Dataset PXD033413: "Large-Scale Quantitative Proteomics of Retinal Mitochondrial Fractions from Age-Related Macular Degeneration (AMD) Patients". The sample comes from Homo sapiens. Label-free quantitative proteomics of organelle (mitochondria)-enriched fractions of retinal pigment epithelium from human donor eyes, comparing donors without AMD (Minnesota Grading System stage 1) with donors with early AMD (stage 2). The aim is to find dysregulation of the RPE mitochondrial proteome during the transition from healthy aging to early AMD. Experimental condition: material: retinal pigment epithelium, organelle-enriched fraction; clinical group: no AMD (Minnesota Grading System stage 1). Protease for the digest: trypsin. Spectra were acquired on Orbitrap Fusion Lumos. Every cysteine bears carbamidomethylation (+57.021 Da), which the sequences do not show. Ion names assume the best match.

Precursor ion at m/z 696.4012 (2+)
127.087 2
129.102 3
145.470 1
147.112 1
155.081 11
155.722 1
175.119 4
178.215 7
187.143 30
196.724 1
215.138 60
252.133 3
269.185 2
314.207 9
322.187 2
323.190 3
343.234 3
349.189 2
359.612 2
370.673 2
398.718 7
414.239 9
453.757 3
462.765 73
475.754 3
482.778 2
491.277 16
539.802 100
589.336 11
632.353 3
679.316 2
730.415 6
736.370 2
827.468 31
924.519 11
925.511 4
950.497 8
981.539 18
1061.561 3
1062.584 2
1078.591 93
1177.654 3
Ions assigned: 127.087 [internal-PG-CO]; 129.102 [y1-H2O]; 147.112 [y1]; 155.081 [internal-PG]; 187.143 [a2]; 215.138 [b2]; 252.133 [internal-PGP]; 314.207 [b3]; 343.234 [y3]; 414.239 [y8(2+)]; 453.757 [y9-H2O(2+)]; 462.765 [y9(2+)]; 491.277 [y10(2+)]; 539.802 [y11(2+)]; 589.336 [y12(2+)]; 730.415 [y7]; 827.468 [y8]; 924.519 [y9]; 981.539 [y10]; 1061.561 [y11-NH3]; 1078.591 [y11]; 1177.654 [y12]
Match: TLVPGPPGSSRPVK (99%)
Error: -3.9 ppm
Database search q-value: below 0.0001
Source protein: Peptidyl-prolyl cis-trans isomerase FKBP8 (FKBP8, Q14318)
Protein positions: 106-119
Species: Homo sapiens
Order not fixed by the main ion series: T1-L2, G8-R11, P12-V13